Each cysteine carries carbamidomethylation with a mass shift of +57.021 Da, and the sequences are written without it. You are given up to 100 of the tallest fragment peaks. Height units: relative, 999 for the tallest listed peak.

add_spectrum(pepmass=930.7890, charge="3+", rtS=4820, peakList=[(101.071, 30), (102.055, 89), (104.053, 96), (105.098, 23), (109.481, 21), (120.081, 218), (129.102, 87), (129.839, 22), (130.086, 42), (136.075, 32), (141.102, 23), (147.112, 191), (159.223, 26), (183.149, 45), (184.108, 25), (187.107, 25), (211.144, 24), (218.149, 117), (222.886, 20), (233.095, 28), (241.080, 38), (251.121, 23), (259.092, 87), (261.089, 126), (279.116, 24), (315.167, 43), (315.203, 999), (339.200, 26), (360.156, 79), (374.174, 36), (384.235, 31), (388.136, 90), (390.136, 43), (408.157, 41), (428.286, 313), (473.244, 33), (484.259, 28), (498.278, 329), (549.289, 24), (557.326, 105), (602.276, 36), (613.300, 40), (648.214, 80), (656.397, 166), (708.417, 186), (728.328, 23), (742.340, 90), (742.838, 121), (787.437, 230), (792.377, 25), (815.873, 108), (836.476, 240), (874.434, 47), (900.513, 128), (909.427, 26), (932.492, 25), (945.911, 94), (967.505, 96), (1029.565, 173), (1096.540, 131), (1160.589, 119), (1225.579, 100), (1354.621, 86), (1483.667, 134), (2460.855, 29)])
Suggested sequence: NRINPLQMEEEEFMEIMVEIPAK
Conf.: confident
Modifications: none; Theoretical neutral mass: 2789.3438 Da; Precursor mass error: +0.5 ppm; Matched intensity: 91%; Bond coverage: 19 of 22; Neutral mass: 2789.345 Da
Identified fragments: y1 (147.11), y2 (218.15), y3 (315.20), y4 (428.29), y5 (557.33), y6 (656.40), y7 (787.44), y8 (900.51), y9 (1029.57), y10 (1160.59), b3 (384.24), b4 (498.28), b6 (708.42), b7 (836.48), b8 (967.51), b8++ (484.26), b9 (1096.54), b10 (1225.58), b10++ (613.30), b11 (1354.62), b12 (1483.67), b12++ (742.34), b13++ (815.87), b15++ (945.91), y1-H2O (129.10), y1-NH3 (130.09), b3-NH3++ (184.11), internal PL-CO (183.15), internal PL (211.14), internal ME-CO (233.10), internal EE-H2O (241.08), internal FM-CO (251.12), internal EE (259.09), internal ME (261.09), internal FM (279.12), internal PLQ (339.20), internal MVE (360.16), internal MEI (374.17), internal EEE (388.14), internal EFM (408.16), internal EIMV (473.24), internal PLQMEE (728.33), imm. Q (101.07), imm. E (102.06), imm. M (104.05), imm. F (120.08), b12++ 13C (742.84)

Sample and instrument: Taxonomy: Homo sapiens. Recorded for this sample: material: ejaculated spermatozoa. Method used for fragmentation: HCD.